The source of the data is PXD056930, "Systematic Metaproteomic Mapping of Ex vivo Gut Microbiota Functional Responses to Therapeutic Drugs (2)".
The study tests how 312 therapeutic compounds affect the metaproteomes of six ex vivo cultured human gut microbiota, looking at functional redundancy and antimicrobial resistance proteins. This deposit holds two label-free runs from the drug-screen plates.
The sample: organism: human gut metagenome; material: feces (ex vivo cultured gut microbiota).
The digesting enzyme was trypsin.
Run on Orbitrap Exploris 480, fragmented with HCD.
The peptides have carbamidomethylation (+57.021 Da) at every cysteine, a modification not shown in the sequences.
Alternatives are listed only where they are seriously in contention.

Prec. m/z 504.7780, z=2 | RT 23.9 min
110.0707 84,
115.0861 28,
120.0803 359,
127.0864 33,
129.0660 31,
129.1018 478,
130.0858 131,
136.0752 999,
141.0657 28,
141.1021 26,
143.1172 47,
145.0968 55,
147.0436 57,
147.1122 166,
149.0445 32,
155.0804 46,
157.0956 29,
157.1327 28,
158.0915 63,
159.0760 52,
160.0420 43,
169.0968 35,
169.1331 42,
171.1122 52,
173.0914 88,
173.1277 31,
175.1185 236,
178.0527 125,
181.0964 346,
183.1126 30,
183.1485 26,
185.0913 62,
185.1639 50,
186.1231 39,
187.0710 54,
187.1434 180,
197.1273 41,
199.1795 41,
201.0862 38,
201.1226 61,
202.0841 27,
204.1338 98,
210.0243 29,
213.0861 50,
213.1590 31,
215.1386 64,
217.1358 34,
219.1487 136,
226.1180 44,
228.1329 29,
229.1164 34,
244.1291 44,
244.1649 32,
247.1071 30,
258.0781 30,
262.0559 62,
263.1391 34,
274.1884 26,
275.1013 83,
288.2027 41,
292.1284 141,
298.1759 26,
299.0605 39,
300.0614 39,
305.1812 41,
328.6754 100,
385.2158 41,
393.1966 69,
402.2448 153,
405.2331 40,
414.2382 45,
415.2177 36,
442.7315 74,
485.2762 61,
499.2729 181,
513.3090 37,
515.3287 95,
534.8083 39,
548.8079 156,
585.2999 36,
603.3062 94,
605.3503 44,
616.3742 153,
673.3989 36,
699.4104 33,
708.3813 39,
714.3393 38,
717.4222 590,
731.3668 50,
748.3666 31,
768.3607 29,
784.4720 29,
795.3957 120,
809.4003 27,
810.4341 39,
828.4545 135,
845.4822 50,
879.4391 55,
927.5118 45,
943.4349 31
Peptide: YQTTLGGLR (confident, 99%)
Theoretical neutral mass: 1007.5400 Da | Precursor error: +1.4 ppm | Share of listed intensity explained: 34% | Cleavages seen: 7 of 8 | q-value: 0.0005 | Precursor neutral mass: 1007.541 Da | Stretches of unproven order: none
Marked peaks: {"imm(Y)": 136.0752, "y1-NH3": 158.0915, "y1": 175.1185, "LGG internal": 228.1329, "b2-NH3": 275.1013, "y2": 288.2027, "b2": 292.1284, "y4-NH3": 385.2158, "y4": 402.2448, "y8-H2O++": 414.2382, "y5": 515.3287, "y6": 616.3742, "y7-H2O": 699.4104, "y7": 717.4222, "y8-NH3": 828.4545, "y8": 845.4822}